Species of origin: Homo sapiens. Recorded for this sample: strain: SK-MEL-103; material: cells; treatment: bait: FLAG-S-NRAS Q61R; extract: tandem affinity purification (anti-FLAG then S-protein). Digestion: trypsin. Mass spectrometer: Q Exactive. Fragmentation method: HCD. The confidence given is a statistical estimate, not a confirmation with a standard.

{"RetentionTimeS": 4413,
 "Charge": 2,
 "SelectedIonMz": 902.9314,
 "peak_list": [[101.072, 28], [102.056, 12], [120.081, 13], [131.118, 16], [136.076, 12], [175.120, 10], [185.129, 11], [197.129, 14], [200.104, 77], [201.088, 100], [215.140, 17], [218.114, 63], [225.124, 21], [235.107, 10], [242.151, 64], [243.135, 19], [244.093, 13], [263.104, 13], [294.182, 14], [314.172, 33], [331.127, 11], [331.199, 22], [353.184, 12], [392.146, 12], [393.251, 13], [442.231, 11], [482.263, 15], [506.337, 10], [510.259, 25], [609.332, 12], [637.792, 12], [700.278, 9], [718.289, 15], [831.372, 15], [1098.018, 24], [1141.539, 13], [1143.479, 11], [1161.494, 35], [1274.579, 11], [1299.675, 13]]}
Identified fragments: 101.072 imm Q, 102.056 imm E, 185.129 IA internal, 200.104 y2-H2O+, 201.088 y2-NH3+, 215.140 a2+, 218.114 y2+, 225.124 b2-H2O+, 242.151 QI internal, 243.135 b2+, 244.093 DQ internal, 314.172 y3-NH3+, 331.127 SDQ internal, 331.199 y3+, 442.231 y4-H2O+, 700.278 b7-H2O+, 718.289 b7+, 831.372 b8+, 1143.479 b11-H2O+, 1161.494 b11+, 1274.579 b12+
Best hit: LEGDSTDLSDQIAELQA
Estimated confidence: 90%
Modifications: none
Mass error: +6.0 ppm
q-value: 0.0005
Precursor neutral mass: 1803.848 Da
Termini: one end was not made by the enzyme
Order taken from the database: L1-E2, G3-D7, S9-Q11, A13-E14, Q16-A17